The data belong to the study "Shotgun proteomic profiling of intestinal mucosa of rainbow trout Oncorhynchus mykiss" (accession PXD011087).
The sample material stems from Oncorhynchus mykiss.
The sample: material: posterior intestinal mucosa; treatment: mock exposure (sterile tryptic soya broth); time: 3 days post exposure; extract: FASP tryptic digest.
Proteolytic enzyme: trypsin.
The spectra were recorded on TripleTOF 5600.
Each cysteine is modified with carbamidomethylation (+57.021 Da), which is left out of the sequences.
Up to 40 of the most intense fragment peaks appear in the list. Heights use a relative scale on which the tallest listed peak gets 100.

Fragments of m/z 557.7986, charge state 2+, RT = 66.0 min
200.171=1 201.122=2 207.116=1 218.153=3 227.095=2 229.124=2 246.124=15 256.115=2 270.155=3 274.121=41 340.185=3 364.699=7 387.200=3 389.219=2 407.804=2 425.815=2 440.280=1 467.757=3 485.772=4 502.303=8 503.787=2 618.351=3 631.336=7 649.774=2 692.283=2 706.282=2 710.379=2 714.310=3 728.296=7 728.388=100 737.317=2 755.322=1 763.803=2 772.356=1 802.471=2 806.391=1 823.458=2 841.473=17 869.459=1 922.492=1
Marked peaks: {"a(2)": 246.124, "b(2)": 274.121, "int. LPE": 340.185, "y(6)++": 364.699, "b(3)": 387.200, "y(3)": 389.219, "y(4)": 502.303, "y(5)": 631.336, "y(6)-H2O": 710.379, "y(6)": 728.388, "y(7)-H2O": 823.458, "y(7)": 841.473}
Call: SWLPELVDR
Probability correct: 99%
Precursor mass error: +0.7 ppm
Matched intensity: 78%
From protein: Methylmalonate-semialdehyde/malonate-semialdehyde dehydrogenase [acylating], mitochondrial (LOC110497902, A0A060WPT0)
Residues: 321-329
Taxon: Oncorhynchus mykiss
Neutral mass: 1113.583 Da
Residues the ladder does not order: S1-W2, V7-R9